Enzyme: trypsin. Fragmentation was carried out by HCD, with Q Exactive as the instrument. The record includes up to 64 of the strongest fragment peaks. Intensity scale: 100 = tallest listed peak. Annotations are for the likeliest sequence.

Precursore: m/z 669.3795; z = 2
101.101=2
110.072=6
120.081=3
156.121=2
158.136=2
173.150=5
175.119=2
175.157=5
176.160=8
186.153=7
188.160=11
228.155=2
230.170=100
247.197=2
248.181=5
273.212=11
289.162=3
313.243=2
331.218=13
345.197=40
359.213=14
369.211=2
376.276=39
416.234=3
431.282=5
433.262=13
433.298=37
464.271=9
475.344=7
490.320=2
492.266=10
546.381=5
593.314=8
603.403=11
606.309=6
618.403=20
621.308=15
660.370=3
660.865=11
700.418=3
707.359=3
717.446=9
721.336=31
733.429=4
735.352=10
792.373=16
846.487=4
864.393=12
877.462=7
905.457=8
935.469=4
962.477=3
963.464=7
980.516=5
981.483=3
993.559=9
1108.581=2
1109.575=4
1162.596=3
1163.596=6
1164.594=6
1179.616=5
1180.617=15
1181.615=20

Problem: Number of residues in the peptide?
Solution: The peptide has 8 residues.

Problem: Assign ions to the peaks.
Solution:
y1 +K(tmt) 376.276
y2 +G 433.298
y3 +I 546.381
y4 +G 603.403
y5 +N 717.446
y6 +E 846.487
y7 +F 993.559
b1 +(tmt)-D 345.197
b2 +F 492.266
b3 +E 621.308
b4 +N 735.352
b5 +G 792.373
b6 +I 905.457
b7 +G 962.477
y5-17 700.418
a2 464.271
a3 593.314
a4 707.359
a6 877.462
precursor-18(2+) 660.370
precursor-17(2+) 660.865
Imm-F 120.081
whole tag 230.170

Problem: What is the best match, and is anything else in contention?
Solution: (tmt)-DFENGIGK(tmt)
Confidence: near certain